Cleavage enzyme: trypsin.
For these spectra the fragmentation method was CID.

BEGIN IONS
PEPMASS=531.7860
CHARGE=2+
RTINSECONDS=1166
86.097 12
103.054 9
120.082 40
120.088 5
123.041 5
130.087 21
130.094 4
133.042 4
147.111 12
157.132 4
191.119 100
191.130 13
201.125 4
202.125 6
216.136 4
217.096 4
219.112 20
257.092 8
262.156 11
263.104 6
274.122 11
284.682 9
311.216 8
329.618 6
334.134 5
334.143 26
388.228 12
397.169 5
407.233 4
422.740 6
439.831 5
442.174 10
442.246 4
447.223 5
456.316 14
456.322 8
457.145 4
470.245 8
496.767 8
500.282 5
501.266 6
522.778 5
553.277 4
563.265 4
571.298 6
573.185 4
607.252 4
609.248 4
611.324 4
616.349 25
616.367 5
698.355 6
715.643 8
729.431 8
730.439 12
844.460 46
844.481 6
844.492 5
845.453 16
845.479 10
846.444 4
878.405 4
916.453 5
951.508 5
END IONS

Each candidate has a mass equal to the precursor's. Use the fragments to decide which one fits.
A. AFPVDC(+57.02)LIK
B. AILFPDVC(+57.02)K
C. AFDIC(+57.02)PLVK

Choice C, AFDIC(+57.02)PLVK.

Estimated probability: 98%
Annotation: 147.111 -> y1, 456.316 -> y4, 616.349 -> y5, 729.431 -> y6, 844.460 -> y7, 422.740 -> y7²⁺, 219.112 -> b2, 334.143 -> b3, 447.223 -> b4, 607.252 -> b5, 916.453 -> b8, 130.087 -> y1-NH3, 191.119 -> a2, 522.778 -> precursor-H2O²⁺, 263.104 -> internal-FD, 274.122 -> internal-IC(+57.02), 470.245 -> internal-C(+57.02)PLV, 86.097 -> L/I immonium, 120.082 -> F immonium, 133.042 -> C(cam) immonium